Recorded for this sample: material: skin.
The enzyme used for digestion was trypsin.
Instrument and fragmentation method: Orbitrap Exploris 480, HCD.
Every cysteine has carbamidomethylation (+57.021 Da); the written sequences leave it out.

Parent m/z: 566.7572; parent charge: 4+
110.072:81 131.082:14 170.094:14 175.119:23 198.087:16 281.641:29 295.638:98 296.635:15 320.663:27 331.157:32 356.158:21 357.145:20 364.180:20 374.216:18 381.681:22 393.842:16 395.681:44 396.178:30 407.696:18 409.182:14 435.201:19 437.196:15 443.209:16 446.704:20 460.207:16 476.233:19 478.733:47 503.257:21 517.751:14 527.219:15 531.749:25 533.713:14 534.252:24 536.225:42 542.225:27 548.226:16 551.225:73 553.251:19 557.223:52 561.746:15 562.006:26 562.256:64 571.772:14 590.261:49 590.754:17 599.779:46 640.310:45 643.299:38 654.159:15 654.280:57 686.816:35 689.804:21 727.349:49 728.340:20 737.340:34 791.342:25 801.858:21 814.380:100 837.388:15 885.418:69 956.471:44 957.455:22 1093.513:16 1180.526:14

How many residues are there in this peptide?
It has 23 residues.

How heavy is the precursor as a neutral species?
2263.000 Da, which is the difference m/z − 1.00728 multiplied by 4.

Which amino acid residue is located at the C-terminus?
Arginine, R.

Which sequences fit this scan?
(pyro)-QSGTPHAETSSGGQAASSHEQAR - 0.90

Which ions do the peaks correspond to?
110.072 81 imm(H)
131.082 14 ?
170.094 14 ?
175.119 23 y1
198.087 16 ?
281.641 29 ?
295.638 98 ?
296.635 15 ?
320.663 27 y5^2
331.157 32 ?
356.158 21 ?
357.145 20 b4
364.180 20 y6^2
374.216 18 y3
381.681 22 ?
393.842 16 ?
395.681 44 ?
396.178 30 ?
407.696 18 y7^2
409.182 14 ?
435.201 19 internal-PHAE
437.196 15 ?
443.209 16 y8^2
446.704 20 ?
460.207 16 ?
476.233 19 ?
478.733 47 y9^2
503.257 21 y4
517.751 14 ?
527.219 15 ?
531.749 25 ?
533.713 14 ?
534.252 24 y10-NH3^2
536.225 42 ?
542.225 27 ?
548.226 16 ?
551.225 73 ?
553.251 19 ?
557.223 52 ?
561.746 15 ?
562.006 26 ?
562.256 64 precursor-H2O^4
571.772 14 ?
590.261 49 ?
590.754 17 b13^2
599.779 46 y12^2
640.310 45 y5
643.299 38 y13^2
654.159 15 ?
654.280 57 ?
686.816 35 y14^2
689.804 21 ?
727.349 49 y6
728.340 20 y15-H2O^2
737.340 34 y15^2
791.342 25 b8
801.858 21 y16^2
814.380 100 y7
837.388 15 y17^2
885.418 69 y8
956.471 44 y9
957.455 22 ?
1093.513 16 ?
1180.526 14 ?

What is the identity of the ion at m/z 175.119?
That peak, m/z 175.119, is y1: the last residue (R), charge 1+.

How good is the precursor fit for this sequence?
Taking 566.7535 as the calculated m/z, the error equals +6.5 ppm.

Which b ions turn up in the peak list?
b4, b8 and b13.